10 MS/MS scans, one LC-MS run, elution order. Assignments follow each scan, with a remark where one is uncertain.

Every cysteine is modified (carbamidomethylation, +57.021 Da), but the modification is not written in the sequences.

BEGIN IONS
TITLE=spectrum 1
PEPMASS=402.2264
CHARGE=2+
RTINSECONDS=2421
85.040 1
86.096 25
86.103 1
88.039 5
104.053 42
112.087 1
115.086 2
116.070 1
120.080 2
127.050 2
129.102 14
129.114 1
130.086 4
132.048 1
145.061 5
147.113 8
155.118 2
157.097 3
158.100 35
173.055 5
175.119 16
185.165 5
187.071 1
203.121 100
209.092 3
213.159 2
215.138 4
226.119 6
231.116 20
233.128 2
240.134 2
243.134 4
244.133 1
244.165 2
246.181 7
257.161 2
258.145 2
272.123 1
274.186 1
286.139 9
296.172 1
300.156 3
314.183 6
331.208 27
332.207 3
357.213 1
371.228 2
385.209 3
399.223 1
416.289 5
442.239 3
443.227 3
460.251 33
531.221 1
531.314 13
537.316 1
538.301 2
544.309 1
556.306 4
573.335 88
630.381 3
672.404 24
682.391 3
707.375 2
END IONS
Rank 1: MVADLVR, 0.45
Annotated peaks: 86.096 imm L/I | 88.039 imm D | 104.053 imm M | 112.087 imm R-NH3 | 129.114 imm R | 175.119 y1 | 185.165 int LV-CO | 187.071 int AD | 203.121 a2 | 213.159 int LV | 231.116 b2 | 257.161 y2-NH3 | 274.186 y2 | 286.139 int VAD | 300.156 int ADL | 399.223 int VADL | 556.306 y5-NH3 | 573.335 y5 | 672.404 y6
Apparently also in the isolation window: DGVDGLVK (2+, m/z 401.72): 147.113 y1 | 173.055 b2 | 246.181 y2 | 272.123 b3 | 416.289 y4 | 531.314 y5 | 630.381 y6

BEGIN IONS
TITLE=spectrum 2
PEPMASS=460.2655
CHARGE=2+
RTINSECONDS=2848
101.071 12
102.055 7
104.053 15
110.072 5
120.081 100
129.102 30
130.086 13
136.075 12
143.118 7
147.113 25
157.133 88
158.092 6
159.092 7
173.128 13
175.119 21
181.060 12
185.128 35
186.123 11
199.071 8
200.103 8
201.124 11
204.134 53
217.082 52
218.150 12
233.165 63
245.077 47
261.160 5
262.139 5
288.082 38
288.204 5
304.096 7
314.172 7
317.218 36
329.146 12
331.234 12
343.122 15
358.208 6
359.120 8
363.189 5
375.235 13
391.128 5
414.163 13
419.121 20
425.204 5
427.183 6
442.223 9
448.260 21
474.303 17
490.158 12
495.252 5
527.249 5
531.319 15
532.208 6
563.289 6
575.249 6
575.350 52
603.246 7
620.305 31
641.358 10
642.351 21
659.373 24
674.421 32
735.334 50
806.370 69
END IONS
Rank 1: FIQAELAK, 0.85
Annotated peaks: 101.071 imm Q | 102.055 imm E | 120.081 imm F | 129.102 y1-H2O | 130.086 y1-NH3 | 147.113 y1 | 201.124 y2-NH3 | 218.150 y2 | 233.165 a2 | 261.160 b2 | 314.172 int AEL | 329.146 int QAE | 331.234 y3 | 531.319 y5 | 641.358 y6-H2O | 642.351 y6-NH3 | 659.373 y6
Apparently also in the isolation window: DEVTVSLR (2+, m/z 459.75): 175.119 y1 | 245.077 b2 | 288.204 y2 | 375.235 y3 | 474.303 y4 | 575.350 y5 | 674.421 y6

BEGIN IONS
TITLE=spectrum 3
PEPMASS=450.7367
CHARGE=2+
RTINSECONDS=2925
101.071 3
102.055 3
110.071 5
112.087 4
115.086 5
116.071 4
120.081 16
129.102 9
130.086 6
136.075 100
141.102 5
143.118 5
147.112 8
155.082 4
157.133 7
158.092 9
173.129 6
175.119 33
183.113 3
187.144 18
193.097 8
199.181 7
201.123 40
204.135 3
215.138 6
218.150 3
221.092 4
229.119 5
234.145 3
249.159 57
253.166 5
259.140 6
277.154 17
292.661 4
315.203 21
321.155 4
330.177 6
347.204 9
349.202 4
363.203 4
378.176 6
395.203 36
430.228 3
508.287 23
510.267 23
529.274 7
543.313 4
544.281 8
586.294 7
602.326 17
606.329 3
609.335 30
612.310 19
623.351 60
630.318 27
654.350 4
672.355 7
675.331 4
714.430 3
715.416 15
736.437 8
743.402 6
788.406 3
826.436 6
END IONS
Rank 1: DLELDPAK, 0.90
Annotated peaks: 102.055 imm E | 129.102 y1-H2O | 130.086 y1-NH3 | 147.112 y1 | 201.123 a2 | 218.150 y2 | 229.119 b2 | 315.203 y3 | 430.228 y4 | 543.313 y5 | 654.350 y6-H2O | 672.355 y6

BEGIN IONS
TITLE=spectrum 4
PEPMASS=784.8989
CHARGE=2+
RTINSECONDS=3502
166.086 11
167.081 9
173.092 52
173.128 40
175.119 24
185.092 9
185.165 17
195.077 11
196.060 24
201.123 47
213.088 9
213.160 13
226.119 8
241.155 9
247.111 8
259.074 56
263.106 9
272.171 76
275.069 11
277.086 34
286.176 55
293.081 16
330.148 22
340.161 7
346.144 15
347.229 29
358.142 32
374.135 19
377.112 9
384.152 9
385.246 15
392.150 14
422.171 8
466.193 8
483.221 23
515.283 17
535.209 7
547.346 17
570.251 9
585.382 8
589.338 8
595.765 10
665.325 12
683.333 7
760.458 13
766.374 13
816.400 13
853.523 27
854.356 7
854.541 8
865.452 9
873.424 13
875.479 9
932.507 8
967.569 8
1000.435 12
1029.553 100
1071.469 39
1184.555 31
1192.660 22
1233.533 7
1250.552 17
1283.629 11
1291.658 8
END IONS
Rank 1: M(+15.99)NDPQNPALVGLQR, 0.40
Annotated peaks: 175.119 y1 | 377.112 b3 | 853.523 y8 | 967.569 y9

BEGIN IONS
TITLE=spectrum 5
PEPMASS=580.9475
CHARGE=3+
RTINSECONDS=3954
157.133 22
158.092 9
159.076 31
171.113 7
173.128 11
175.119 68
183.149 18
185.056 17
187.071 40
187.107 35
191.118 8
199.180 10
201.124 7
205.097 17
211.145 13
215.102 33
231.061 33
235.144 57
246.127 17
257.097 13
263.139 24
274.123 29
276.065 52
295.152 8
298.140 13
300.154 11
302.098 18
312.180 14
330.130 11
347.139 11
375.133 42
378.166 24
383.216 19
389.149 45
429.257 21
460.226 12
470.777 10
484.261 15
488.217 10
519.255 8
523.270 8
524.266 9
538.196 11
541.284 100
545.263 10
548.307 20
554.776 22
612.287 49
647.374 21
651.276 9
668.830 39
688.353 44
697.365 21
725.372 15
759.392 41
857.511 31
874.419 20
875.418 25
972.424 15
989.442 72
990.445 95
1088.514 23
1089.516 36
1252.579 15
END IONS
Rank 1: no confident match

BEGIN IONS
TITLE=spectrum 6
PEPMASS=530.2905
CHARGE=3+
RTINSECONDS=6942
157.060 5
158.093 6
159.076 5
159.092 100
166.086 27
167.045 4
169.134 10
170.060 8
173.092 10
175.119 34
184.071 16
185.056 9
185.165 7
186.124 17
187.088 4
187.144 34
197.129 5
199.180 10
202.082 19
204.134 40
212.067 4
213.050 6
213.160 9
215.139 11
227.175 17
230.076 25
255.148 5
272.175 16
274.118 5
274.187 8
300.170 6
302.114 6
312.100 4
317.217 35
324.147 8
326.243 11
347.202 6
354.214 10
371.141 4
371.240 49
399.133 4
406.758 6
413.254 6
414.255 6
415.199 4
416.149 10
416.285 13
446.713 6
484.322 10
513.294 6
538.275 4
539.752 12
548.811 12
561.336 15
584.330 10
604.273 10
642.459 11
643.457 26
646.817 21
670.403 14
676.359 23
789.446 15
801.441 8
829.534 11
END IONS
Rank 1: TALASADAVIDTLATR, 0.90
Annotated peaks: 158.093 y1-NH3 | 173.092 b2 | 175.119 y1 | 347.202 y3 | 561.336 y5 | 676.359 y6 | 789.446 y7

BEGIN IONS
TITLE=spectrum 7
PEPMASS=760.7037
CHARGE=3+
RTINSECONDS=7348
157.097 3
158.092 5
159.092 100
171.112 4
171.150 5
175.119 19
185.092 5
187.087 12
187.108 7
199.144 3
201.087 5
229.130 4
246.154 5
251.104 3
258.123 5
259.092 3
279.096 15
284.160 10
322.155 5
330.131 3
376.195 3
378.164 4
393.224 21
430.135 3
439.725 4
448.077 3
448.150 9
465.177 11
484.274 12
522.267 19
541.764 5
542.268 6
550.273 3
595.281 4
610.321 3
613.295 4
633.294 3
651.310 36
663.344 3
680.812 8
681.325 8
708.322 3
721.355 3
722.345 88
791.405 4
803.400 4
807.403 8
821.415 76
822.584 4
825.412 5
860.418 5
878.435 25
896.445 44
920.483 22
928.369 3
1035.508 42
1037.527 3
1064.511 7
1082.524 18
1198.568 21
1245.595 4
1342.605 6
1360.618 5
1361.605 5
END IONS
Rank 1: no confident match

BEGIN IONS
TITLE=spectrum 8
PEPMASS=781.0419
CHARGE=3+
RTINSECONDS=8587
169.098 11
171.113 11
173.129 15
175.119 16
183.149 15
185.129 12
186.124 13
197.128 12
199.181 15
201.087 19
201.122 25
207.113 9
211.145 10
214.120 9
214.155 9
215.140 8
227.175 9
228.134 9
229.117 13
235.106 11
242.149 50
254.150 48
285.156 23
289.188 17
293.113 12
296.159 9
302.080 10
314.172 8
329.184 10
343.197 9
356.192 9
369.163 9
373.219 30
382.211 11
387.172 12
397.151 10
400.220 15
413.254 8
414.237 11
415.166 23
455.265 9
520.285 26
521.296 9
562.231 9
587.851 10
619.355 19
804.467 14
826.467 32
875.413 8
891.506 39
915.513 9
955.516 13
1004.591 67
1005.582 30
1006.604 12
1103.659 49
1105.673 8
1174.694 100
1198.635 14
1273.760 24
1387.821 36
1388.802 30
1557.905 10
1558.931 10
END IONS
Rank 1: not identified

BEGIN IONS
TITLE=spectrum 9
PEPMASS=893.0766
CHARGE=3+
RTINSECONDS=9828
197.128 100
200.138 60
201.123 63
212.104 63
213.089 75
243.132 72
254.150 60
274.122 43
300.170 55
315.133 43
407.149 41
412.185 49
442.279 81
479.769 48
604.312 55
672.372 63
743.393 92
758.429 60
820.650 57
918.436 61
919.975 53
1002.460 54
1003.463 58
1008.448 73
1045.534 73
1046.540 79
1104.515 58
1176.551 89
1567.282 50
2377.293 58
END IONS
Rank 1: no peptide assigned

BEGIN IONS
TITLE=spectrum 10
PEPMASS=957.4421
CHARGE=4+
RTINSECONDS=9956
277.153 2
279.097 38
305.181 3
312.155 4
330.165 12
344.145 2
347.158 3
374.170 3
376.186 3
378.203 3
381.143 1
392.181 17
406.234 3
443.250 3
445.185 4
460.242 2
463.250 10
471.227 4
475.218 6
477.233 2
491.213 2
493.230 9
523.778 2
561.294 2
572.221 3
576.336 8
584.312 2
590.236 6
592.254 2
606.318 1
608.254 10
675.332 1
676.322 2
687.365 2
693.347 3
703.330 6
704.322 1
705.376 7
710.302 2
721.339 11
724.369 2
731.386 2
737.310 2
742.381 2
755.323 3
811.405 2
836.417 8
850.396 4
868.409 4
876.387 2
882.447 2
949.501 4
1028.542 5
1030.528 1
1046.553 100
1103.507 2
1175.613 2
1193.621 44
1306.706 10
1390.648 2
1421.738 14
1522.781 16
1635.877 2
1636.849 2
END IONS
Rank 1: no reliable match
Seems to contain ions of: DYLTDLFPIMELGTSAK (2+, m/z 957.48): 279.097 b2 | 305.181 y3 | 392.181 b3 | 463.250 y5 | 493.230 b4 | 576.336 y6 | 608.254 b5 | 705.376 y7 | 721.339 b6 | 836.417 y8 | 868.409 b7 | 949.501 y9 | 1046.553 y10 | 1193.621 y11 | 1306.706 y12 | 1421.738 y13 | 1522.781 y14 | 1635.877 y15

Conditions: The sample was obtained from Cupriavidus metallidurans CH34. Recorded for this sample: medium: Tris-buffered mineral salt medium with sodium gluconate. The enzyme used for digestion was trypsin. These are HCD spectra acquired on Orbitrap Exploris 480.